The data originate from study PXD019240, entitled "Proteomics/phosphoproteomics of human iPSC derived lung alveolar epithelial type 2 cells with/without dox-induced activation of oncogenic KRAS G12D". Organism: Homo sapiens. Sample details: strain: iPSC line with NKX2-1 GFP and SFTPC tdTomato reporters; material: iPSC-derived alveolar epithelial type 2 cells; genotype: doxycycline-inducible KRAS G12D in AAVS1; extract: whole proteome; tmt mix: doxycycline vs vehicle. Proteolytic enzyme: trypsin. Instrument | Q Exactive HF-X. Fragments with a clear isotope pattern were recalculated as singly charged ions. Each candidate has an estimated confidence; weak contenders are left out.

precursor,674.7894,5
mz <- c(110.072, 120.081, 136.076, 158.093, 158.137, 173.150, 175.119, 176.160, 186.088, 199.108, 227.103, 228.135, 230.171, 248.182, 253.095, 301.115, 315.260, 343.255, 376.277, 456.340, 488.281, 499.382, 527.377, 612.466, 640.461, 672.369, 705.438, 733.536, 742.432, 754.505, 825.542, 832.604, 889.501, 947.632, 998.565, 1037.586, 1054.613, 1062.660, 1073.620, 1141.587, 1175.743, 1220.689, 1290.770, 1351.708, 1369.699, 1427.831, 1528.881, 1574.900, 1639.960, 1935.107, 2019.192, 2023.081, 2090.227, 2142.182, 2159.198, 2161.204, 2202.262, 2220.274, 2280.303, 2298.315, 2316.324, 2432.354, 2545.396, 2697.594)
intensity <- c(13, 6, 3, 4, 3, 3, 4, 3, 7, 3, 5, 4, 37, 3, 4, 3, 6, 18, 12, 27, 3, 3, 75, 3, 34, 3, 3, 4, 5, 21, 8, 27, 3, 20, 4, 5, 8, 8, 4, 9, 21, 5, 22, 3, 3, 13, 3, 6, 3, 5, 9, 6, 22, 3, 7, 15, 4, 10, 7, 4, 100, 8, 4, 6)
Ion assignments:
376.277  y1+
733.536  y2+
832.604  y3+
947.632  y4+
1062.660  y5+
1175.743  y6+
1290.770  y7+
1427.831  y8+
1574.900  y9+
2019.192  y11+
2090.227  y12+
2316.324  y14+
2545.396  y16+
343.255  b1+
456.340  b2+
527.377  b3+
640.461  b4+
754.505  b5+
825.542  b6+
1054.613  b8+
2202.262  y13-NH3+
2298.315  y14-H2O+
1037.586  b8-NH3+
315.260  a1+
499.382  a3+
612.466  a4+
158.093  internal NA-CO
186.088  internal NA
199.108  internal PE-CO
227.103  internal PE
228.135  internal IN
253.095  internal HD
301.115  internal AND
742.432  internal PEASK[TMT6plex]
889.501  internal PEASK[TMT6plex]F
110.072  immonium H
120.081  immonium F
230.171  tag ion
Call: [TMT6plex]-LIAINANDPEASK[TMT6plex]FHDIDDVK[TMT6plex]K[TMT6plex] (99%)
Modified residues: a TMT 6/10/11-plex tag on the N-terminus, a TMT 6/10/11-plex tag on K13, a TMT 6/10/11-plex tag on K21 and a TMT 6/10/11-plex tag on K22
Calculated mass: 3368.9115 Da
Mass error: -0.3 ppm
Share of listed intensity explained: 82%
Cleavages seen: 18 of 21
Organism: Homo sapiens
Measured neutral mass: 3368.911 Da